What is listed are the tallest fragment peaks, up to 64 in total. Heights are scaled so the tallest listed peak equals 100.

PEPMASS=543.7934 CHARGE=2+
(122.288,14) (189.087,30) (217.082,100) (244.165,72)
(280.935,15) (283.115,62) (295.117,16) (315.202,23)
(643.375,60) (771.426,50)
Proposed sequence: SEVQSGALAPK
Assignment confidence: high
Modifications: none
Error: +0.5 ppm
Share of listed intensity explained: 65%
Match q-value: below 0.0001
From protein: Aminoacyl-transfer RNA synthetases class-II family profile domain-containing protein (CHLRE_02g142352v5, A0A2K3E417)
Residues: 301-311
Measured neutral mass: 1085.572 Da
Order not shown by the fragments: S1-E2, V3-Q4, S5-L8, P10-K11
Peaks accounted for: 189.087: a2 | 217.082: b2 | 244.165: y2 | 315.202: y3 | 643.375: y7

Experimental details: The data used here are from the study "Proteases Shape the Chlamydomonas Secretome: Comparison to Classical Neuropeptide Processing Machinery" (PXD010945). The sample comes from Chlamydomonas reinhardtii. The sample: material: soluble secretome of mating gametes; extract: SDS-PAGE gel slice, tryptic digest. Protease for the digest: trypsin. The mass spectrometer was Orbitrap Fusion.